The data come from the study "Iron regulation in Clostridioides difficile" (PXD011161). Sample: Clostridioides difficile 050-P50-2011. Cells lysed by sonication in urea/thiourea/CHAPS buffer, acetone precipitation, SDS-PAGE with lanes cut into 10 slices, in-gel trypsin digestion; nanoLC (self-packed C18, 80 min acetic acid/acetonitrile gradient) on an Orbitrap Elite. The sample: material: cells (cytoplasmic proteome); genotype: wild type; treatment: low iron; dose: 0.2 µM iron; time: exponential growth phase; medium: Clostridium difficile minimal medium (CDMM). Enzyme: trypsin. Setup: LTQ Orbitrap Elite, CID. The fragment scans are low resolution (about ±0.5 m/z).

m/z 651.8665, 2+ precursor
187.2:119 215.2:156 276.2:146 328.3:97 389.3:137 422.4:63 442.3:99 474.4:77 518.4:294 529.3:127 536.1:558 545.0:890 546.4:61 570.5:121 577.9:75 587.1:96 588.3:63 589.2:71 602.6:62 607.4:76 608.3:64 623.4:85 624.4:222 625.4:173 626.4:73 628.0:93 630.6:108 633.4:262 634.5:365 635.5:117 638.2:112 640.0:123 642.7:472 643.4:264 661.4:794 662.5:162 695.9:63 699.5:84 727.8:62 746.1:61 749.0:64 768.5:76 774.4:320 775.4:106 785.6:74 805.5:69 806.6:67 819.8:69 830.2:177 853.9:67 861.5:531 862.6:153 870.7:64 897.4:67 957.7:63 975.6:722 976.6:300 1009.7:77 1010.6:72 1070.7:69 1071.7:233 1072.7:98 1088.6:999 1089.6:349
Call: TILNSIE[Methyl]EITR
Match confidence: 0.90
Modifications: methylation on E7; Precursor error: -0.5 ppm; Matched intensity: 65%; Bond coverage: 8 of 10; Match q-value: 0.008; Observed mass: 1301.718 Da; Order taken from the database: T1-I2, T10-R11
Ions assigned: 276.2 is y2; 389.3 is y3; 518.4 is y4; 661.4 is y5; 774.4 is y6; 861.5 is y7; 975.6 is y8; 1088.6 is y9; 545.0 is y9²⁺; 215.2 is b2; 328.3 is b3; 442.3 is b4; 529.3 is b5; 785.6 is b7; 1070.7 is y9-H2O; 1071.7 is y9-NH3; 624.4 is b6-H2O; 768.5 is b7-NH3; 1009.7 is b9-H2O; 187.2 is a2; 642.7 is prec-H2O²⁺; 662.5 is y5 iso1; 775.4 is y6 iso1; 862.6 is y7 iso1; 976.6 is y8 iso1; 1072.7 is y9-NH3 iso1; 1089.6 is y9 iso1